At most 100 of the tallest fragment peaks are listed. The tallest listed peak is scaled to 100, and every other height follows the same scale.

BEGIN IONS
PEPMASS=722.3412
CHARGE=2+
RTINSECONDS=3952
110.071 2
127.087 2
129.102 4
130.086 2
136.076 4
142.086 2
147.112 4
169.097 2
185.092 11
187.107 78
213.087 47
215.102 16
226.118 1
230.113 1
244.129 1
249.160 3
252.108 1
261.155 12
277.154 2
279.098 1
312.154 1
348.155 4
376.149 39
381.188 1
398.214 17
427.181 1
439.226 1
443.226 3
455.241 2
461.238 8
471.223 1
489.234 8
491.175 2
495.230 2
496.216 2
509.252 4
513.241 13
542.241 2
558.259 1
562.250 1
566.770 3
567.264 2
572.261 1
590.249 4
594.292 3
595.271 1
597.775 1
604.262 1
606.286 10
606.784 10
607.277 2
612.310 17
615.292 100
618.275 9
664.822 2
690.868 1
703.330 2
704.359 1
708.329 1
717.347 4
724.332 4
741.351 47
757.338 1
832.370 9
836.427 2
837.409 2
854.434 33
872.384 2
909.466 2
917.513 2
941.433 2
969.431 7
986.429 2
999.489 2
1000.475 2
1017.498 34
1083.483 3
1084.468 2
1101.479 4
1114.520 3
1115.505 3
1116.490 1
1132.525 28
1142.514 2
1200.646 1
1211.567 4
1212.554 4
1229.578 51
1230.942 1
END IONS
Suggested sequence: DVPDYIEVDHNK
Reliability: 99%
Chemical formula: C63H94N16O23 | Calculated monoisotopic mass: 1442.6678 Da | Precursor mass error: +0.1 ppm | Matched intensity: 89% | Cleavages seen: 11 of 11 | Precursor neutral mass: 1442.668 Da
Interpreted peaks:
147.11	y1
261.16	y2
398.21	y3
513.24	y4
612.31	y5
741.35	y6
854.43	y7
1017.50	y8
509.25	y8^2+
1132.53	y9
566.77	y9^2+
1229.58	y10
615.29	y10^2+
664.82	y11^2+
215.10	b2
312.15	b3
427.18	b4
590.25	b5
703.33	b6
832.37	b7
129.10	y1-H2O
130.09	y1-NH3
244.13	y2-NH3
381.19	y3-NH3
495.23	y4-H2O
496.22	y4-NH3
724.33	y6-NH3
836.43	y7-H2O
837.41	y7-NH3
999.49	y8-H2O
1000.48	y8-NH3
1114.52	y9-H2O
1115.51	y9-NH3
1211.57	y10-H2O
1212.55	y10-NH3
606.29	y10-H2O^2+
606.78	y10-NH3^2+
187.11	a2
562.25	a5
185.09	internal-PD-CO
213.09	internal-PD
249.16	internal-YI-CO
252.11	internal-HN
277.15	internal-YI
279.10	internal-DY
376.15	internal-PDY
489.23	internal-PDYI
618.28	internal-PDYIE
717.35	internal-PDYIEV
110.07	immonium H
136.08	immonium Y

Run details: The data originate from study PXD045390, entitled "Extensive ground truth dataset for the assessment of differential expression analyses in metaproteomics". The protein sample was treated with trypsin for digestion. Setup: Orbitrap Exploris 480, HCD.